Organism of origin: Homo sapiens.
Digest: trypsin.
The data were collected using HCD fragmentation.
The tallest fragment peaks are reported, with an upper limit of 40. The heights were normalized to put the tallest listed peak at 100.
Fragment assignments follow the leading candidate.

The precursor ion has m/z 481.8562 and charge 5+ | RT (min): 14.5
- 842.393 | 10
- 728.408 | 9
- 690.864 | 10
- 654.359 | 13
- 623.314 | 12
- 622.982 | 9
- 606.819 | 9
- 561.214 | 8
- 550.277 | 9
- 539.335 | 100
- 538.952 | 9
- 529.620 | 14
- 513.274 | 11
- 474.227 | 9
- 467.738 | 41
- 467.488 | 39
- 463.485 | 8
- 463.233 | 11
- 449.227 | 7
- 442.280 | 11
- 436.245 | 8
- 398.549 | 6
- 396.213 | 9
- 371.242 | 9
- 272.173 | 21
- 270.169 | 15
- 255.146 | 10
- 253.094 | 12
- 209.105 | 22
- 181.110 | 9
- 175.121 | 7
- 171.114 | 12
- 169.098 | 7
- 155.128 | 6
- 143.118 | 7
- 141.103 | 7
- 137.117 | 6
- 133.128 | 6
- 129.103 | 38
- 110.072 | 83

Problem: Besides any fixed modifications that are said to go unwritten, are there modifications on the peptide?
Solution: No, none.

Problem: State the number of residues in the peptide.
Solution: Peptide length = 22 residues.

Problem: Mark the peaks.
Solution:
* 175.121 = y1 +R
* 272.173 = y2 +P
* 371.242 = y3 +V
* 442.280 = y4 +A
* 539.335 = y5 +P
* 270.169 = y5++
* 654.359 = y6 +D
* 396.213 = y7++ +H
* 550.277 = y10++ +GNH
* 606.819 = y11++ +L
* 690.864 = y13++ +PA
* 209.105 = b2 +HA
* 449.227 = b8++
* 513.274 = b9++ +K
* 398.549 = b11+++ +PA
* 436.245 = b12+++ +L
* 538.952 = b15+++ +GNH
* 622.982 = b17+++ +HD
* 255.146 = y2-NH3
* 181.110 = a2
* 141.103 = int(PA-CO)
* 143.118 = int(LG-CO)
* 169.098 = int(PA)
* 171.114 = int(LG)
* 253.094 = int(HD)
* 110.072 = imm. H
* 623.314 = b17+++ isotope

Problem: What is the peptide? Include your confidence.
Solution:
* HAETSKDKKPALGNHHDPAVPR (prob. 0.99)

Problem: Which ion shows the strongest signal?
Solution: m/z 539.335 corresponds to y5, i.e. the last 5 residues (PAVPR), charge 1+.

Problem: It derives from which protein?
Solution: Amyloid beta A4 precursor protein-binding family B member 1-interacting protein (APBB1IP, Q7Z5R6), residues 486 to 507.

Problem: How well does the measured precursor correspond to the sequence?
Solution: The theoretical value, m/z 481.8545, yields a relative error of +3.6 ppm.

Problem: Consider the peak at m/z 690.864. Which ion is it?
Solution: At m/z 690.864: y13++, corresponding to the last 13 residues (PALGNHHDPAVPR), charge 2+.